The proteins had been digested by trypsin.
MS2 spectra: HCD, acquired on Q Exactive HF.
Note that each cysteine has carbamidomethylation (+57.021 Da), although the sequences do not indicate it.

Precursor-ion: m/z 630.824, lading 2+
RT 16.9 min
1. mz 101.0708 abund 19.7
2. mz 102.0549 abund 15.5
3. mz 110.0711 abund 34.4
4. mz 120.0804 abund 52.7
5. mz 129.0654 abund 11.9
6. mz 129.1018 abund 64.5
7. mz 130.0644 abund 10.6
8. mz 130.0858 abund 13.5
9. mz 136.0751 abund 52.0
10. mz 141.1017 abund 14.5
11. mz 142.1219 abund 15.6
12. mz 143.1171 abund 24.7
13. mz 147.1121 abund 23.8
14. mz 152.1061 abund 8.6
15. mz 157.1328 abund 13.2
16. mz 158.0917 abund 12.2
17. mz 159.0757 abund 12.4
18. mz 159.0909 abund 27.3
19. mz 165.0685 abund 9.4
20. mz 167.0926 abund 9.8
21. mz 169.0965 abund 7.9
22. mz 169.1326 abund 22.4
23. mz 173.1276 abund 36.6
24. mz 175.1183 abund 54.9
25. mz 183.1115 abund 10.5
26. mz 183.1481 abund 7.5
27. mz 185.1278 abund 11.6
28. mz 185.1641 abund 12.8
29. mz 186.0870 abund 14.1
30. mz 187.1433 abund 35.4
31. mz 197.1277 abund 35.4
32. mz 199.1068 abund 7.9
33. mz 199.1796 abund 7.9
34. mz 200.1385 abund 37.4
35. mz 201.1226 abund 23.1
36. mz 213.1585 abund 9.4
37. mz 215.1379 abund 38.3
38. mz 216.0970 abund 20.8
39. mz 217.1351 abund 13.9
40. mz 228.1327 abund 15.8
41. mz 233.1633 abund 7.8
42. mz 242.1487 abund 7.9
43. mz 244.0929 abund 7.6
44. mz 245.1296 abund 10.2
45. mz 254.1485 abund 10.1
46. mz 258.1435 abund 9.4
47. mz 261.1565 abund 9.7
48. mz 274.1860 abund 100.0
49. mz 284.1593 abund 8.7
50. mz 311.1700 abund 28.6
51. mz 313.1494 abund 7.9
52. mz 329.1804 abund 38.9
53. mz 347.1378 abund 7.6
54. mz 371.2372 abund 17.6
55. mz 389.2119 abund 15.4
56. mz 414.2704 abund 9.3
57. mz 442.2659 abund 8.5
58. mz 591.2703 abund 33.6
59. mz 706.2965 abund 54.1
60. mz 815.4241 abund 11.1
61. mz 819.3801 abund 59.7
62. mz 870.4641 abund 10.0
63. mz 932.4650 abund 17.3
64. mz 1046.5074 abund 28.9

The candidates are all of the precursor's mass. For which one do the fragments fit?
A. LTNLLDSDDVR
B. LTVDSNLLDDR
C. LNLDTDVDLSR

A - LTNLLDSDDVR. Matched b and y ion counts: 11 for A, 3 for B and 2 for C.

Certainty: 99%
Matched peaks: 158.0917: y1-NH3, 175.1183: y1, 187.1433: a2, 197.1277: b2-H2O, 200.1385: int. NL-CO, 215.1379: b2, 216.0970: int. TN, 228.1327: int. NL, 274.1860: y2, 311.1700: b3-H2O, 329.1804: b3, 389.2119: y3, 414.2704: a4, 442.2659: b4, 591.2703: y5, 706.2965: y6, 819.3801: y7, 932.4650: y8, 1046.5074: y9